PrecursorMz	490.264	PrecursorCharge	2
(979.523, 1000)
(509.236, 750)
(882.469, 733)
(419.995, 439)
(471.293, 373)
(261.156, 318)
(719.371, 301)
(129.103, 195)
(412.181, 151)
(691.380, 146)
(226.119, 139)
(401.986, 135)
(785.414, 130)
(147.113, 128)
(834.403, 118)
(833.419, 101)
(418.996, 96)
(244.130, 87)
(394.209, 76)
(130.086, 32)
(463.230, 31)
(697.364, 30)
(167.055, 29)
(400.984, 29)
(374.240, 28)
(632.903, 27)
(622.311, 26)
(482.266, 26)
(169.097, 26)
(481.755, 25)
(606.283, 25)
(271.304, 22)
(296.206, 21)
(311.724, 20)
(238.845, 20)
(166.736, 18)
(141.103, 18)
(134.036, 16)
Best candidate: PPAQDPINK, probability 99%
PTMs: none
Cleavages seen: 7 of 8
Organism: Trichoplusia ni
Interpreted peaks:
| m/z | ion |
|---|---|
| 979.523 | p |
| 509.236 | b(5) |
| 882.469 | y(8) |
| 471.293 | y(4) |
| 261.156 | y(2) |
| 719.371 | b(7) |
| 129.103 | y(1)-H2O |
| 412.181 | int PAQD |
| 691.380 | a(7) |
| 785.414 | y(7) |
| 147.113 | y(1) |
| 833.419 | b(8) |
| 244.130 | y(2)-NH3 |
| 394.209 | b(4) |
| 130.086 | y(1)-NH3 |
| 374.240 | y(3) |
| 169.097 | int PA |
| 481.755 | p-NH3 2+ |
| 606.283 | b(6) |
| 141.103 | int PA-CO |

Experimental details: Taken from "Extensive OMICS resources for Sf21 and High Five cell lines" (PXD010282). Species in the dataset: Spodoptera frugiperda and Trichoplusia ni. Recorded for this sample: strain: High Five; material: cells; extract: tryptic peptides, high pH reversed-phase prefractionated; method: MaxQuant Andromeda peak list, HCD FTMS. Digestion of the proteins employed trypsin. Where isotope peaks gave a fragment's charge, it was converted to its singly charged m/z.